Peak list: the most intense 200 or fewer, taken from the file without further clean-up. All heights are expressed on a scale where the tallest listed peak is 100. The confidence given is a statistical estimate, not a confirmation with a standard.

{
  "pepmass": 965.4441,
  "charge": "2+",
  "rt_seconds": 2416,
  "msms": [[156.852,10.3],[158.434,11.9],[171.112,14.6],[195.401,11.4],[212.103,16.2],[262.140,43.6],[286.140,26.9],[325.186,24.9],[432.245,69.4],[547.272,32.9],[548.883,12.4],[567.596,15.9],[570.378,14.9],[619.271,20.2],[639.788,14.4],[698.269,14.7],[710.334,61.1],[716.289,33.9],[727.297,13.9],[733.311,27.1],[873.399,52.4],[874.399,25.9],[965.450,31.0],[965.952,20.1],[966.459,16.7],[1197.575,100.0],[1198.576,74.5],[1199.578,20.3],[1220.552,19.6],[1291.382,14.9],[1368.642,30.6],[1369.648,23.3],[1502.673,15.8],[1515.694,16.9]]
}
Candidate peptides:
* [Acetyl]-KDEFGNPNIYYDGLDK	strong
Mods: acetylation on the N-terminus; Chemical formula: C87H124N20O30; Mass error: -2.9 ppm; Intensity explained: 82%; Bond coverage: 10 of 15; Source protein: Electron transport protein SCO1/SenC (Fjoh_1663, A5FJC0); Neutral mass: 1928.874 Da; Residues whose order the peaks leave open: E3-F4, P7-I9, G13-L14, D15-K16
Assignments: 171.112 -> b(1) | 212.103 -> internal NP | 262.140 -> y(2) | 286.140 -> b(2) | 325.186 -> internal PNI | 432.245 -> y(4) | 547.272 -> y(5) | 619.271 -> b(5) | 710.334 -> y(6) | 716.289 -> b(6)-NH3 | 733.311 -> b(6) | 873.399 -> y(7) | 874.399 -> y(7) isotope | 965.450 -> parent++ | 965.952 -> parent++ isotope | 966.459 -> parent++ 2nd isotope | 1197.575 -> y(10) | 1198.576 -> y(10) isotope | 1199.578 -> y(10) 2nd isotope | 1220.552 -> b(10) | 1368.642 -> y(12) | 1369.648 -> y(12) isotope

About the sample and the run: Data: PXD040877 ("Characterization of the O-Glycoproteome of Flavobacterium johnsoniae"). Sample from Flavobacterium johnsoniae UW101. Recorded for this sample: strain: UW101; extract: SDS-PAGE gel bands, trypsin digest. The protein sample was treated with trypsin for digestion. Data acquired on Orbitrap Fusion Lumos.